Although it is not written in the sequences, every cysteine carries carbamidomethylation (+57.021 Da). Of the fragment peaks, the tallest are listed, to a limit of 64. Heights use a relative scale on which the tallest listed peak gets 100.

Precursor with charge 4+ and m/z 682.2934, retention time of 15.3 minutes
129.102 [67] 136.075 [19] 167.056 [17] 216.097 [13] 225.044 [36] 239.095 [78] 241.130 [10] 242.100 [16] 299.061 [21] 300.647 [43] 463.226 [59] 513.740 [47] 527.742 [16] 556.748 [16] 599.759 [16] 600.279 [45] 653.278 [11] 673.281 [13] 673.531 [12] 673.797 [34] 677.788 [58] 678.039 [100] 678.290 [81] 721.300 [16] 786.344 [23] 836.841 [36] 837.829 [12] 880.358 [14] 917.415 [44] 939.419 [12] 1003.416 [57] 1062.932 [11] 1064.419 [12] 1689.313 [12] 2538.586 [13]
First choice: SGQSSRGEQHGSSSGSSSSYGQ[+0.9840]HGSGSR [strong, 85%]
Mods: deamidation on Q22
Bond coverage: 9 of 27
Source protein: Hornerin (HRNR, Q86YZ3)
Species: Homo sapiens
Measured neutral mass: 2725.144 Da
Order not fixed by the main ion series: G2-Q9, G11-S12, G15-Y20, G21-Q22, G24-R28
Assignments: 463.226 (y5), 600.279 (y6), 300.647 (y6^2), 786.344 (y8), 677.788 (y14^2), 721.300 (y15^2), 836.841 (y18^2), 880.358 (y27^3), 917.415 (b9), 527.742 (b10^2), 599.759 (b12^2), 678.290 (b14-NH3^2), 678.039 (p-NH3^4), 216.097 (internal-QS), 136.075 (imm Y)

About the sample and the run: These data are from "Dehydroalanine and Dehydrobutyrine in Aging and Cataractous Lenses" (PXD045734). Organism: Homo sapiens. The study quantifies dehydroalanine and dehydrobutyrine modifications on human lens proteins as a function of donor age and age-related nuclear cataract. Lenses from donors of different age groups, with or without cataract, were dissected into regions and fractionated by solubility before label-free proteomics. Experimental condition: material: lens fiber cells; extract: urea-insoluble fraction; lens region: cortex. Protein digestion was performed with trypsin. Acquisition: HCD on Q Exactive.